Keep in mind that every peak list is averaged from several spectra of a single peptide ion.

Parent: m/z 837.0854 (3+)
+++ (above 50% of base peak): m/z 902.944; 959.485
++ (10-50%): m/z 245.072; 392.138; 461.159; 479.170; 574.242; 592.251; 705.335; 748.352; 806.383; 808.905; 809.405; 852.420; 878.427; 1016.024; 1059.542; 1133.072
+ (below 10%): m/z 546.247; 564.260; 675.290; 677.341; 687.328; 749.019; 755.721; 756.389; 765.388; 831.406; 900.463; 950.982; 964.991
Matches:
- DEFSLLTSSTETDSDLNLLRPR, 0.90
Cleavages seen: 8 of 21
Order not shown by the fragments: D1-E2, T10-R22
Fragment matches:
  765.388 y13^2+
  808.905 y14^2+
  852.420 y15^2+
  902.944 y16^2+
  959.485 y17^2+
  1016.024 y18^2+
  1059.542 y19^2+
  1133.072 y20^2+
  755.721 y20^3+
  245.072 b2
  392.138 b3
  479.170 b4
  592.251 b5
  705.335 b6
  806.383 b7
  756.389 y13-18^2+
  461.159 b4-18
  574.242 b5-18
  687.328 b6-18
  564.260 a5
  677.341 a6
  809.405 y14^2+ M+1

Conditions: In terms of species, the sample is from Zea mays. Fragmentation mode: CID.